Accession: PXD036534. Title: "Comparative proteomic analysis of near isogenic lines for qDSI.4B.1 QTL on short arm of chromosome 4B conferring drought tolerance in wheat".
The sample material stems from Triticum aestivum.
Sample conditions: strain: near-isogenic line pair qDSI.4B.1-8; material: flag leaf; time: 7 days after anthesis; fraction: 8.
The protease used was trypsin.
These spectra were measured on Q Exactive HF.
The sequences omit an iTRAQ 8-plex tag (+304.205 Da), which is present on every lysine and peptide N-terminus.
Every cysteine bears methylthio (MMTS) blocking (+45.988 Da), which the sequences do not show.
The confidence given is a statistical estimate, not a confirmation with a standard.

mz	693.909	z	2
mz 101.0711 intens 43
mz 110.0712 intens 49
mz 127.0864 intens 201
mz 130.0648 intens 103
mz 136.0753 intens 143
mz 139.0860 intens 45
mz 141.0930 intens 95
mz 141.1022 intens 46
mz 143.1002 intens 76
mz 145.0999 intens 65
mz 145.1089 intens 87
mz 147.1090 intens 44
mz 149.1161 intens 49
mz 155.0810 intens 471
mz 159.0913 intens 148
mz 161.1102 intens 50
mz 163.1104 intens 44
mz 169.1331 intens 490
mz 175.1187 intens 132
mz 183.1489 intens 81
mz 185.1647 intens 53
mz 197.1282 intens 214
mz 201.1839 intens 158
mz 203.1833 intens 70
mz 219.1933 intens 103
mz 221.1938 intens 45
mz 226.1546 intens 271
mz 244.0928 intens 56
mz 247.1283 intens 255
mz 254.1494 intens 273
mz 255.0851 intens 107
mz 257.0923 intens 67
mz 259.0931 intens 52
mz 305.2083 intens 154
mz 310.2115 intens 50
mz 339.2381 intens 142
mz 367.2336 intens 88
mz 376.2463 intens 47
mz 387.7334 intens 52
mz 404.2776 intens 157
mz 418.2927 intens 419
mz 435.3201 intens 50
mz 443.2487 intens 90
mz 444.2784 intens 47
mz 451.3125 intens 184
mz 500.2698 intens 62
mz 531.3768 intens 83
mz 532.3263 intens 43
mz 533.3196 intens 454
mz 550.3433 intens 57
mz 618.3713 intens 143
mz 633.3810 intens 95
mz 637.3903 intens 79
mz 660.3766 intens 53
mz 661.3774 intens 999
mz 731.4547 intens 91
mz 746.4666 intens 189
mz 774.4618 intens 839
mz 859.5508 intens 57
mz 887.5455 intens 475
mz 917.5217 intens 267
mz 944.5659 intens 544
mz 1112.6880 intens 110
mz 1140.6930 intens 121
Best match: IDQIIGPVLD
Est. probability: 0.99
Other candidates: nothing close
Mods: only the fixed ones
Cleavages seen: 7 of 9
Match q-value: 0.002
Cleavage: one end was not made by the enzyme
Residues whose order the peaks leave open: P7-V8, L9-D10
Fragment assignments: 661.3774 is b3 | 774.4618 is b4 | 944.5659 is b6 | 169.1331 is int(PV-CO) | 887.5455 is b5 | 155.0810 is int(GP) | 533.3196 is b2 | 418.2927 is b1 | 254.1494 is int(GPV) | 247.1283 is y2 | 197.1282 is int(PV) | 127.0864 is int(GP-CO) | 746.4666 is a4 | 305.2083 is intact tag | 1140.6930 is b8 | 1112.6880 is a8 | 633.3810 is a3 | 443.2487 is y4 | 367.2336 is int(IGPV) | 500.2698 is y5 | 859.5508 is a5 | 244.0928 is int(DQ) | 310.2115 is int(PVL) | 101.0711 is immonium Q